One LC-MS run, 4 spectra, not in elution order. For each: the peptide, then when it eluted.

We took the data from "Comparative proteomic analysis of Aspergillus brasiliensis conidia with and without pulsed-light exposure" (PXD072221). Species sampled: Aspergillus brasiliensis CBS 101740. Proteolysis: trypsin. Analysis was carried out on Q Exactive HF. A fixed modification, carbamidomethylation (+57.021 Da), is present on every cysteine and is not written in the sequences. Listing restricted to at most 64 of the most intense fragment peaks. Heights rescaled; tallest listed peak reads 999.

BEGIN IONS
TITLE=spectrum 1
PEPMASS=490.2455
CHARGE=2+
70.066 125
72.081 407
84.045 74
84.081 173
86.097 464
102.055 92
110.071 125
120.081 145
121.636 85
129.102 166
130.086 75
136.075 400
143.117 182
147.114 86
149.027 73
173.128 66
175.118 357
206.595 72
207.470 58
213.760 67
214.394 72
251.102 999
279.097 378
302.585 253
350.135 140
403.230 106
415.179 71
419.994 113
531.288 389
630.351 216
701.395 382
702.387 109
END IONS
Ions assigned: 175.118 [y1 +R]; 403.230 [y3 +ID]; 531.288 [y4 +Q]; 630.351 [y5 +V]; 701.395 [y6 +A]; 279.097 [b2 +DY]; 350.135 [b3 +A]; 251.102 [a2]; 72.081 [imm(V)]; 84.045 [imm(Q-NH3)]; 86.097 [imm(L/I)]; 136.075 [imm(Y)]
Rank 1: DYAVQIDR (high)
RT: 34.7 min

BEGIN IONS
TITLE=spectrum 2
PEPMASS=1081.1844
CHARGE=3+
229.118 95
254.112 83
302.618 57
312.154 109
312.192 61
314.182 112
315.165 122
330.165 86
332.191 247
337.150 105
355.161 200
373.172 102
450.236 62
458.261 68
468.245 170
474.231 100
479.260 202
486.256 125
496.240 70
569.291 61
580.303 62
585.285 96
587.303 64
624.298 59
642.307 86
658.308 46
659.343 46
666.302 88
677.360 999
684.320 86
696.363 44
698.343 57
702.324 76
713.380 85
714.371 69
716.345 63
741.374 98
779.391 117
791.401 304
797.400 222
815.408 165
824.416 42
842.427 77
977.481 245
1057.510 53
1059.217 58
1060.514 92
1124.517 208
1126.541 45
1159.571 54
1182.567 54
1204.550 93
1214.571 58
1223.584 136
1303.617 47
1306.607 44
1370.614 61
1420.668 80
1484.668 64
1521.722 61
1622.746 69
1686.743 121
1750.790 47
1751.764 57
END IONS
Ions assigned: 332.191 [y3 +QGK]; 479.260 [y4 +F]; 580.303 [y5 +T]; 677.360 [y6 +P]; 791.401 [y7 +N]; 977.481 [y8 +W]; 1124.517 [y9 +M[Oxidation]]; 1223.584 [y10 +V]; 1370.614 [y11 +M[Oxidation]]; 1484.668 [y12 +N]; 1686.743 [y14 +TT]; 229.118 [b2 +EV]; 330.165 [b3 +T]; 702.324 [b7]; 815.408 [b8 +I]; 314.182 [y3-H2O]; 315.165 [y3-NH3]; 659.343 [y6-H2O]; 1060.514 [y9-CH4SO]; 1420.668 [y12-CH4SO]; 312.154 [b3-H2O]; 496.240 [b5-H2O]; 684.320 [b7-H2O]; 797.400 [b8-H2O]; 312.192 [TIP internal]; 373.172 [TPSS internal]; 474.231 [PTFQ internal]; 486.256 [PSSTI internal]; 585.285 [PLTASD internal]
Rank 1: EVTPSSTIPLTASDGVTTNM[Oxidation]VM[Oxidation]WNPTFQGK (high)
RT: 75.5 min

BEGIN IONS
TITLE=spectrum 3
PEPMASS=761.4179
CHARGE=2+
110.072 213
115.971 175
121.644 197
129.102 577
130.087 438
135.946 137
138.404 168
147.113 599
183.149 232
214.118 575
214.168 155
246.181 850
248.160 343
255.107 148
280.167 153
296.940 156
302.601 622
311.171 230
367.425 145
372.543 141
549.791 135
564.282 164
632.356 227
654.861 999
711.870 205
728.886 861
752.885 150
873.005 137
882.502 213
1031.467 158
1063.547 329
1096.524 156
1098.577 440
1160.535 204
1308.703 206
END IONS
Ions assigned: 147.113 [y1 +K]; 246.181 [y2 +V]; 632.356 [y6]; 882.502 [y8 +HL]; 1098.577 [y10 +SE]; 549.791 [y10²⁺]; 1308.703 [y12 +PL]; 654.861 [y12²⁺]; 214.118 [b2 +VN]; 311.171 [b3 +P]; 129.102 [y1-H2O]; 130.087 [y1-NH3]; 110.072 [imm(H)]
Rank 1: VNPLSEHLTAVDVK (high)
RT: 42.2 min

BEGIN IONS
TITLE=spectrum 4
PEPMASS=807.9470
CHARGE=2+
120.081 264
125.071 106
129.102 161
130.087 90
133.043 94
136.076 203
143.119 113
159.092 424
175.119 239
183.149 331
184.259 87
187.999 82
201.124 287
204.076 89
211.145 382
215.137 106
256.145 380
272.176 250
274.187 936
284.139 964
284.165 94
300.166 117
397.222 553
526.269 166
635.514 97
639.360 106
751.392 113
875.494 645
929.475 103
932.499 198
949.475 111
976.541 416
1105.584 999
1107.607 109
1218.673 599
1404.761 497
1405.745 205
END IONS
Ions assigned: 175.119 [y1 +R]; 274.187 [y2 +V]; 875.494 [y7]; 976.541 [y8 +T]; 1105.584 [y9 +E]; 1218.673 [y10 +I]; 1404.761 [y11 +W]; 751.392 [y12²⁺ +P]; 211.145 [b2 +IP]; 397.222 [b3 +W]; 639.360 [b5 +IE]; 183.149 [a2]; 256.145 [PW-CO internal]; 284.139 [PW internal]; 526.269 [PWIE internal]; 136.076 [imm(Y)]; 159.092 [imm(W)]
Rank 1: IPWIETPIIYDVR (high)
RT: 82.2 min